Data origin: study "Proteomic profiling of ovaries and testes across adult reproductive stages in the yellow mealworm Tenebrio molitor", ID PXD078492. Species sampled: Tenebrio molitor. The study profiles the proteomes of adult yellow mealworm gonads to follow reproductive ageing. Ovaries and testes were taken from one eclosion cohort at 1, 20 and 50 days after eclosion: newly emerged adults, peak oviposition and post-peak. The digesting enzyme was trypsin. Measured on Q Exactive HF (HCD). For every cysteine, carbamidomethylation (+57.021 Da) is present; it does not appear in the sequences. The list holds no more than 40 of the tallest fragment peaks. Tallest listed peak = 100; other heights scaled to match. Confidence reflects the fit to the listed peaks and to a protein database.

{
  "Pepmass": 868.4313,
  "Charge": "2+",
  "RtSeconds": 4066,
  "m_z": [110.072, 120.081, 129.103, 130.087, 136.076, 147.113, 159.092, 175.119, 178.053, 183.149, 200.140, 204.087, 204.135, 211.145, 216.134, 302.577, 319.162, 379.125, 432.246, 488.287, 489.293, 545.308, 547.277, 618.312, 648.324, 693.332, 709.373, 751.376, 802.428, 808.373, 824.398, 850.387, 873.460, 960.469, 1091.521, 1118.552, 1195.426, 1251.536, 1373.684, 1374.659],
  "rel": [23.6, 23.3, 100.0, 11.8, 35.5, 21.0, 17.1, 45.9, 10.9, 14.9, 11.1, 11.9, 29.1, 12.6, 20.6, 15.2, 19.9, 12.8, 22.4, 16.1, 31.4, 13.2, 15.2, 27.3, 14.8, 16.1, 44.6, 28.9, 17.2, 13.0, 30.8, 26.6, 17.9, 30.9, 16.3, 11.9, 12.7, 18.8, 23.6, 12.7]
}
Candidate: FSKGDEAQAAIADLDGK (secure)
PTMs: none | Chemical formula: C74H118N20O28 | Monoisotopic mass: 1734.8424 Da | Error: +3.2 ppm | Bond coverage: 9 of 16 | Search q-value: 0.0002 | Protein match: non-specific serine/threonine protein kinase (GEV33_012976, A0A8J6L311) | Position in protein: 960-976 | Taxon: Tenebrio molitor | Order not fixed by the main ion series: F1-S2, K3-Q8, A10-I11
Annotation: 129.103: y1-H2O, 204.135: y2, 751.376: y15++, 618.312: y6, 120.081: imm F, 432.246: y4, 147.113: y1, 319.162: y3, 873.460: y9, 802.428: y8, 547.277: y5, 1118.552: b11, 130.087: y1-NH3